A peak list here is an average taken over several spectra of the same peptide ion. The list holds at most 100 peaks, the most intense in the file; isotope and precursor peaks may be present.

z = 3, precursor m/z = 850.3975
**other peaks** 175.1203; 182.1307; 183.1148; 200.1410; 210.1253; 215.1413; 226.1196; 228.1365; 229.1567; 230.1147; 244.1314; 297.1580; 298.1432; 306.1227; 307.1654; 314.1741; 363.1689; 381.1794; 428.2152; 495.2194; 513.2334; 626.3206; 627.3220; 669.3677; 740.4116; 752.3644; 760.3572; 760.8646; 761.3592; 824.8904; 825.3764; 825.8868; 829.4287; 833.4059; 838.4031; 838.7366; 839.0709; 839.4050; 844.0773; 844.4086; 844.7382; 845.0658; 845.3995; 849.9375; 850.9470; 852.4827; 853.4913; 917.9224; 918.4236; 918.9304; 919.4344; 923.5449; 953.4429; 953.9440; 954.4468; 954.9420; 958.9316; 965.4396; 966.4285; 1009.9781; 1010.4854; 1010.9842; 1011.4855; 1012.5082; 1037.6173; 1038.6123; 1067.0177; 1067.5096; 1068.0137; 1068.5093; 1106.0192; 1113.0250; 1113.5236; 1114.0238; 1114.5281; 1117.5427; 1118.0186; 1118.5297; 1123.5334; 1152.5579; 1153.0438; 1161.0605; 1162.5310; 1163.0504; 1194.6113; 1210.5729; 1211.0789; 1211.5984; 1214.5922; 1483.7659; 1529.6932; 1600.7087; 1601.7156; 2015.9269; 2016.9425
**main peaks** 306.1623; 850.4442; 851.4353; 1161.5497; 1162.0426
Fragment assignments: 175.1203: y1 | 200.1410: a2 | 210.1253: b2-18 | 228.1365: b2 | 297.1580: b3-18 | 298.1432: b3-17 | 306.1623: y2 | 307.1654: y2 iso1 | 513.2334: b5-18 | 626.3206: b6-18 | 627.3220: b6-18 iso1 | 760.3572: y11^2 | 760.8646: y11^2 iso1 | 761.3592: y11^2 iso2 | 824.8904: y12^2 | 917.9224: y13^2 | 918.4236: y13^2 iso1 | 918.9304: y13^2 iso2 | 919.4344: y13^2 iso3 | 953.4429: y14^2 | 953.9440: y14^2 iso1 | 954.4468: y14^2 iso2 | 954.9420: y14^2 iso3 | 965.4396: y7 | 966.4285: y7 iso1 | 1009.9781: y15^2 | 1010.4854: y15^2 iso1 | 1010.9842: y15^2 iso2 | 1011.4855: y15^2 iso3 | 1012.5082: b9-18 | 1067.5096: y16^2 | 1068.0137: y16^2 iso1 | 1068.5093: y16^2 iso2 | 1113.5236: b18-18^2 | 1114.0238: b18-18^2 iso1 | 1114.5281: b18-18^2 iso2 | 1118.0186: y17^2 | 1118.5297: y17^2 iso1 | 1152.5579: y18-18^2 | 1153.0438: y18-17^2 | 1161.5497: y18^2 | 1162.0426: y18^2 iso1 | 1162.5310: y18^2 iso2 | 1163.0504: y18^2 iso3
Rank 1: QVSTN[+0.9840]LAWEHNRFPWNFDMR [almost certain]
Mods: deamidation on N5
Formula: C115H161N33O32S
Calculated monoisotopic mass: 2548.1706 Da
Cleavages seen: 11 of 19
From protein: Agmatinase (speB, P60651)
Residues: 61-80
Protein's organism: Escherichia coli

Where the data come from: In terms of species, the sample is from Escherichia coli. Note that fragmentation was by HCD.